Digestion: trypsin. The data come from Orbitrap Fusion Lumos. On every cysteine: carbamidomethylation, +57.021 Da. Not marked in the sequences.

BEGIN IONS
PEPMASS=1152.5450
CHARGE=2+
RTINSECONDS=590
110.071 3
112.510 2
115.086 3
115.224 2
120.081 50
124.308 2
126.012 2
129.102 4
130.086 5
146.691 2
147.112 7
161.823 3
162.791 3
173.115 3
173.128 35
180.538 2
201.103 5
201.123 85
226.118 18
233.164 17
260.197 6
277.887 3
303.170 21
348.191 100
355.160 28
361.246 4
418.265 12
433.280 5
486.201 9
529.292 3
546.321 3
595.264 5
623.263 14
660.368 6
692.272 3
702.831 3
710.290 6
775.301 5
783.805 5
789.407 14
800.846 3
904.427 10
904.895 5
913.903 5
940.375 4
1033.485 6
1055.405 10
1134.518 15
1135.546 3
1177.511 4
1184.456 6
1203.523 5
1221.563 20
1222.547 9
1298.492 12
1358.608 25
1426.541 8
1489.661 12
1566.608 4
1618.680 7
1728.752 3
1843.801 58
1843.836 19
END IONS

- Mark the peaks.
  147.11 y(1), 260.20 y(2), 361.25 y(3), 418.27 y(4), 546.32 y(5), 660.37 y(6), 789.41 y(7), 904.43 y(8), 1033.49 y(9), 1134.52 y(10), 1221.56 y(11), 1358.61 y(12), 1489.66 y(13), 1618.68 y(14), 1843.80 y(16), 201.12 b(2), 348.19 b(3), 129.10 y(1)-H2O, 130.09 y(1)-NH3, 529.29 y(5)-NH3, 800.85 y(14)-H2O++, 1728.75 y(15)-H2O, 913.90 y(16)-NH3++, 173.13 a(2), 226.12 int. PQ, 355.16 int. PQE, 486.20 int. PQEM, 623.26 int. PQEMH, 710.29 int. PQEMHS, 110.07 Imm-H, 120.08 Imm-F

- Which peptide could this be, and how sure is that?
  * SIFIPQEMHSTEDENQGTIK, probability 99%

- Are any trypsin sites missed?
  No site was missed.

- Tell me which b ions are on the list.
  b2 and b3.

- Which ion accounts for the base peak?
  Ion b(3) is the peak at m/z 348.191: the first 3 residues (SIF), charge 1+.